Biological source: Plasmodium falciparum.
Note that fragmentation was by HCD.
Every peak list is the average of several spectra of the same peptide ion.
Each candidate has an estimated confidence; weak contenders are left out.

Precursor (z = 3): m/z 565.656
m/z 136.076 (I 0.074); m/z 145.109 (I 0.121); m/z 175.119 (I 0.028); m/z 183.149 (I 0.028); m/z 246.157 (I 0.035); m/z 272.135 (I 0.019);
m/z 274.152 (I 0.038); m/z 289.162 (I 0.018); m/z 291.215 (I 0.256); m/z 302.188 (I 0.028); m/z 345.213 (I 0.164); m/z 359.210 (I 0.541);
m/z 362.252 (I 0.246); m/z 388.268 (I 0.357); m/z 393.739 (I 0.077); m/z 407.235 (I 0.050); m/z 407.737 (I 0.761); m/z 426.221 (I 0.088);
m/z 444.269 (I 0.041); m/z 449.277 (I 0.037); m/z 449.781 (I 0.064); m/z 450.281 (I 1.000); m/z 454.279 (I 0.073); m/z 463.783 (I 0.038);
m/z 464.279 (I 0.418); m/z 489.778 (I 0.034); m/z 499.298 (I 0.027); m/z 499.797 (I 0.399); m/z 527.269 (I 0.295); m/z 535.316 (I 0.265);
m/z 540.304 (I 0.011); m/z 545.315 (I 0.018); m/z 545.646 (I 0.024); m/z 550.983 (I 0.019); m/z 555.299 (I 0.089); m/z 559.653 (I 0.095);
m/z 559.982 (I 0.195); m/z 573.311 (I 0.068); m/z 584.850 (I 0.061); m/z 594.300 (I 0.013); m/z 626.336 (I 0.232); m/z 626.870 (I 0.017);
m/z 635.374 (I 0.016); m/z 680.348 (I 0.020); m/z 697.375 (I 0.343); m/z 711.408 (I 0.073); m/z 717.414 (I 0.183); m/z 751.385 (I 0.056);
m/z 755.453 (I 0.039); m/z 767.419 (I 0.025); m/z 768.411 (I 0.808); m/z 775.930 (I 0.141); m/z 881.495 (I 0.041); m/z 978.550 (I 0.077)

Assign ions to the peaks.
tag ion = 145.109; y1 = 175.119; a1 = 246.157; y2-NH3 = 272.135; b1 = 274.152; y2 = 289.162; b3^2+ = 302.188; b4^2+ = 359.210; b5^2+ = 407.737; y3 = 426.221; int(GK(itraq4)N) = 444.269; b6^2+ = 464.279; y9^2+ = 489.778; b7^2+ = 499.797; y4 = 527.269; b8^2+ = 535.316; p-H2O^3+ = 559.653; p-NH3^3+ = 559.982; b9^2+ = 584.850; y5 = 626.336; b10^2+ = 635.374; y6-NH3 = 680.348; y6 = 697.375; y12^2+ = 711.408; b4 = 717.414; y7-NH3 = 751.385; y7 = 768.411; y8 = 881.495; y9 = 978.550

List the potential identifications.
(itraq4)-EGK(itraq4)NPIAAVTHNR [0.99]

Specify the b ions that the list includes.
b1, b3, b4, b5, b6, b7, b8, b9 and b10.